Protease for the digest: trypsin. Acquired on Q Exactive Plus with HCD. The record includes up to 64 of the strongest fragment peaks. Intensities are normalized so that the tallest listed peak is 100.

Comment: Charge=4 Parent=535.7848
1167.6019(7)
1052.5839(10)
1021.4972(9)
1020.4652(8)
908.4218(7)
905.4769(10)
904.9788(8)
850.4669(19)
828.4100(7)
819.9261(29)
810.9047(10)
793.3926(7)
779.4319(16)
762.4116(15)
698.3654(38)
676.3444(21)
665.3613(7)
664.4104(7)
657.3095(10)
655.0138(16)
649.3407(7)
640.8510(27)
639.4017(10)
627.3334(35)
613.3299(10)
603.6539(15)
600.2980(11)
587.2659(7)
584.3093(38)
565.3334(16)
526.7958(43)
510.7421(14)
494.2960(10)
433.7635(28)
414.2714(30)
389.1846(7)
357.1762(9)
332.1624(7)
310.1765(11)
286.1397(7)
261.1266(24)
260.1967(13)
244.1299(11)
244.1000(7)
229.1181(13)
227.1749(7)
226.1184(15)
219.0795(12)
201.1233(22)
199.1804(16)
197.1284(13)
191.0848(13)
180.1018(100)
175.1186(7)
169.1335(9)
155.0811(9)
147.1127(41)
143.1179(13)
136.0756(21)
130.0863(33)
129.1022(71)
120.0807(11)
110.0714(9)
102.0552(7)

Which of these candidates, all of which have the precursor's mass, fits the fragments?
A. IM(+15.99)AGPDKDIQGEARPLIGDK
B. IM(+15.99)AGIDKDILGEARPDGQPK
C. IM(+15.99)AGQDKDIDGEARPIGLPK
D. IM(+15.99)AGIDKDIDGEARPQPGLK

Answer: D (IM(+15.99)AGIDKDIDGEARPQPGLK).

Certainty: 99%
What each peak is:
* 129.1022 = y1-H2O
* 526.7958 = y10++
* 147.1127 = y1
* 698.3654 = y13++
* 584.3093 = y11++
* 627.3334 = y18+++
* 130.0863 = y1-NH3
* 414.2714 = y4
* 819.9261 = y15++
* 433.7635 = y8++
* 640.8510 = y12++
* 261.1266 = b2
* 201.1233 = int. ID-CO
* 676.3444 = y19+++
* 226.1184 = int. PQ
* 762.4116 = y14++
* 603.6539 = y17+++
* 197.1284 = b2-CH4SO
* 229.1181 = int. ID
* 260.1967 = y2
* 191.0848 = int. M(+15.99)A-CO
* 219.0795 = int. M(+15.99)A
* 244.1299 = int. DK
* 1052.5839 = y10
* 905.4769 = y17++ 13C
* 155.0811 = int. PG
* 357.1762 = int. AGID
* 904.9788 = y17++
* 102.0552 = imm. E
* 1167.6019 = y11
* 286.1397 = int. GID
* 389.1846 = b4
* 332.1624 = b3